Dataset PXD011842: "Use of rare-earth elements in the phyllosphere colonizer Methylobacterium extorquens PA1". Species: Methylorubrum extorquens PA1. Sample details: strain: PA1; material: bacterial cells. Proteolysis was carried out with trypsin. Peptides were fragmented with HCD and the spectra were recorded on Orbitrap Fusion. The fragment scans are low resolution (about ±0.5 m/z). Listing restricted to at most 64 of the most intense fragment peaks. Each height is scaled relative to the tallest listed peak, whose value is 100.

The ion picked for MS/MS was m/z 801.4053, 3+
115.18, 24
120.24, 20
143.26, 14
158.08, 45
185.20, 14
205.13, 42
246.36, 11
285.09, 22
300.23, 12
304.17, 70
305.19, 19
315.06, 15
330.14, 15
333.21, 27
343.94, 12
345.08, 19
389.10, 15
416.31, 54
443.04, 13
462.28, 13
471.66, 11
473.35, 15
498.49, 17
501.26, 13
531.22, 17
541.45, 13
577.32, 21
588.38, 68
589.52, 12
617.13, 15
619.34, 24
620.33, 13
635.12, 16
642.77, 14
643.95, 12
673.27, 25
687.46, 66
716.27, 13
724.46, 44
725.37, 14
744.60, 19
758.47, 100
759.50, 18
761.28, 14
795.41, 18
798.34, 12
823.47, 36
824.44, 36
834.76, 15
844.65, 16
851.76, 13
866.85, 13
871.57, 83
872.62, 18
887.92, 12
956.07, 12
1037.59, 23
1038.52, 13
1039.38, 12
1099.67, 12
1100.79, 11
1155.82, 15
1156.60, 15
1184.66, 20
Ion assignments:
y2 +AR	246.36
y4 +GI	416.31
y5 +D	531.22
y6 +G	588.38
y7 +V	687.46
y8 +A	758.47
y9 +L	871.57
y12 +GQV	1155.82
b1 +(carb)-N	158.08
b5	619.34
b6-NH3	673.27
a4	462.28
Imm-F	120.24
y6 iso1	589.52
b5 iso1	620.33
y8 iso1	759.50
y9 iso1	872.62
ID: (carb)-NFGQEAEVTEVGQVLAVGDGIAR
Estimated confidence: 80%
Alternatives: other (20%)
Measured neutral mass: 2401.194 Da